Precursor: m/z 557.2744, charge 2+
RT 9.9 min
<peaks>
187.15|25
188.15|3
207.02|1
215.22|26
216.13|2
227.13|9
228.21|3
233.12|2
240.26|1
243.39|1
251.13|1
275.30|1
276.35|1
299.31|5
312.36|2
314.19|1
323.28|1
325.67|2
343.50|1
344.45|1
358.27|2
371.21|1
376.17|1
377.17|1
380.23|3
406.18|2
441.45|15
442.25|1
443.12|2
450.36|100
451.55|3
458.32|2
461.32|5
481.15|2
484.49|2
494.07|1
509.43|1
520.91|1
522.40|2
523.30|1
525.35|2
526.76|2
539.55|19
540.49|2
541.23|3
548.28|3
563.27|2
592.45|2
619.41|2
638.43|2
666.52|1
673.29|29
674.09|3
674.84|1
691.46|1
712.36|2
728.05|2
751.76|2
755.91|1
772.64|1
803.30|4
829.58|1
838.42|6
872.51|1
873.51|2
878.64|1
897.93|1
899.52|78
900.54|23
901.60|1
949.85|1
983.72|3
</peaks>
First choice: TLPEPDGQEK (fairly high, 95%)
Calculated monoisotopic mass: 1112.5350 Da
Precursor error: -0.6 ppm
Intensity explained: 71%
Bond coverage: 4 of 9
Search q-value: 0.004
Source protein: Caprin family member 2 (Caprin2, A0ABK0M449)
Location: 412-421
Specificity: one end was not made by the enzyme
Order taken from the database: T1-L2, P3-E4, P5-D6, G7-Q8, E9-K10
Assignments:
ion	m/z
a2	187.15
b2	215.22
b4 or y8-H2O²⁺	441.45
y8²⁺	450.36
y4	461.32
precursor-H2O²⁺	548.28
y6	673.29
y6 isotope	674.09
b8	838.42
y8	899.52
y8 isotope	900.54

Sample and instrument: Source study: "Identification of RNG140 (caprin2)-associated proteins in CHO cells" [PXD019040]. The origin of the sample is Rattus norvegicus. Peptides were generated by digestion with trypsin. Mass spectrometer used: LTQ Orbitrap Elite. The fragment scans are low resolution (about ±0.5 m/z).